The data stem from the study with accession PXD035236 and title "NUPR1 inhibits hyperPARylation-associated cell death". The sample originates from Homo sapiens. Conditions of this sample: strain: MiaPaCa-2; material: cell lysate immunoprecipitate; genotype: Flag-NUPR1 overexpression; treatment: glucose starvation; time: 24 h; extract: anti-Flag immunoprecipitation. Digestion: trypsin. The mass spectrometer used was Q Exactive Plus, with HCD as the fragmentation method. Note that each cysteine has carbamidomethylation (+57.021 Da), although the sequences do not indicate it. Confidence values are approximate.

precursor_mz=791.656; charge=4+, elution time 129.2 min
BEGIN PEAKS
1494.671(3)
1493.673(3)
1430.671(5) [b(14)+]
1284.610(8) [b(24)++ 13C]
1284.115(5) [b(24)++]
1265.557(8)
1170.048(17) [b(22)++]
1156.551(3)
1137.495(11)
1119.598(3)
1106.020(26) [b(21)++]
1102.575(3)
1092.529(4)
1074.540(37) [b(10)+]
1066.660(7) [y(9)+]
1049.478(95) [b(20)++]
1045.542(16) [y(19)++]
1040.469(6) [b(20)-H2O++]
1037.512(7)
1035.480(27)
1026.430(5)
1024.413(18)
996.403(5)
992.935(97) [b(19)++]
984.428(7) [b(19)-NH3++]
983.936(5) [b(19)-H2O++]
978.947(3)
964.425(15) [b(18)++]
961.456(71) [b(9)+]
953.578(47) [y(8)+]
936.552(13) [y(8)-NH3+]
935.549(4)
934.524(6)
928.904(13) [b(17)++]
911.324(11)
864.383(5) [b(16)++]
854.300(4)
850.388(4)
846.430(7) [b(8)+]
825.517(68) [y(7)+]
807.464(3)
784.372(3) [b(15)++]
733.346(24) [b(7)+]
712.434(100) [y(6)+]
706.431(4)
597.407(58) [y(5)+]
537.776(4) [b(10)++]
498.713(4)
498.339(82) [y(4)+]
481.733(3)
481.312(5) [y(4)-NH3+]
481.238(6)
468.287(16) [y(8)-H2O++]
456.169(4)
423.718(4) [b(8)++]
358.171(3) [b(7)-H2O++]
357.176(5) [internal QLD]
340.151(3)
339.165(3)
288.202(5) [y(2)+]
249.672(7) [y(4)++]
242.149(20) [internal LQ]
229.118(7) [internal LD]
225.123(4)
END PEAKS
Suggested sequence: RVSSSSELDLPSGDHCEAGLLQLDVPLLR
Confidence: very strong
PTMs: only the fixed ones
Chemical formula: C134H223N39O47S
Explained intensity: 85%
Protein: Unconventional myosin-XVIIIa (MYO18A, Q92614)
Location: 1065-1093
Measured neutral mass: 3162.595 Da
Residues the ladder does not order: R1-E7, P11-D14, P26-L27, L28-R29